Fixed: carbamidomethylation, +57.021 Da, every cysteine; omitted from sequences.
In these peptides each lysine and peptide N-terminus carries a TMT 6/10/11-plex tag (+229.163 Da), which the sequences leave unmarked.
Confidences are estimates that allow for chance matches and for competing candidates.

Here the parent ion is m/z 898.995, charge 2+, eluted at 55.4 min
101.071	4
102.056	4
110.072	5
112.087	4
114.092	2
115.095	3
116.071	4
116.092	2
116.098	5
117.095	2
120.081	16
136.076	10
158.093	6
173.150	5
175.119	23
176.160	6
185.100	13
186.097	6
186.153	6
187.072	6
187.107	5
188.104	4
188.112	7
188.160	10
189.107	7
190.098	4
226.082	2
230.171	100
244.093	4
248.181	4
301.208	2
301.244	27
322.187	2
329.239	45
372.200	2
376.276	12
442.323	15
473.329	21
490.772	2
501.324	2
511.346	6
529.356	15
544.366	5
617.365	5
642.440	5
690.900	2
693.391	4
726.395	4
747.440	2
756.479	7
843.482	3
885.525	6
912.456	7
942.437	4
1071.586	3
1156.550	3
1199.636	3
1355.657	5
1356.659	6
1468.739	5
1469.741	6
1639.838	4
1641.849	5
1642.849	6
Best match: VISLNEGEQYLFR - high
Mods: only the fixed ones
Theoretical neutral mass: 1795.9671 Da
Cleavages seen: 10 of 12
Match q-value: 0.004
Neutral mass: 1795.975 Da
Cleavage: one end was not made by the enzyme
Residues the ladder does not order: G7-E8, Y10-L11
Peak annotations: 230.171 -> tag ion, 329.239 -> b1, 301.244 -> a1, 175.119 -> y1, 120.081 -> immonium F, 442.323 -> b2, 529.356 -> b3, 136.076 -> immonium Y, 912.456 -> y7, 756.479 -> b5, 511.346 -> b3-H2O, 158.093 -> y1-NH3, 1356.659 -> y11 isotope, 1469.741 -> y12 isotope, 885.525 -> b6, 1468.739 -> y12, 1355.657 -> y11, 642.440 -> b4, 112.087 -> immonium R-NH3, 102.056 -> immonium E, 101.071 -> immonium Q, 726.395 -> y5, 1071.586 -> b8, 1199.636 -> b9, 322.187 -> y2

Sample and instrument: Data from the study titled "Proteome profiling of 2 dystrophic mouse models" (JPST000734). The sample analysed here came from Mus musculus. Experimental condition: strain: C57BL/6 background; material: tibialis anterior muscle; health: mixed: healthy and Duchenne muscular dystrophy models; time: 16 weeks of age; multiplexed genotypes: wild type, mdx, mdx52 (3 mice each); fraction: IEF fraction 52. Protease: trypsin. Spectra were acquired by HCD fragmentation; the instrument was Q Exactive.